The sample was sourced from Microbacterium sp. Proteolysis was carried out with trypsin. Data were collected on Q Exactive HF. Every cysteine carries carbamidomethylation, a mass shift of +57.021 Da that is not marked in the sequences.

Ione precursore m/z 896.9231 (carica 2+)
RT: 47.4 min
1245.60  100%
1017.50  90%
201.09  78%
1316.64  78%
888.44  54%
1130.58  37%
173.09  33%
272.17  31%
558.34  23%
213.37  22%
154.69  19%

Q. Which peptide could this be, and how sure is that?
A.
- AEEFADLESQDTGKPR (very high)

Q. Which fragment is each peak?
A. 1245.60 y11; 1017.50 y9; 201.09 b2; 1316.64 y12; 888.44 y8; 1130.58 y10; 173.09 a2; 272.17 y2; 558.34 y5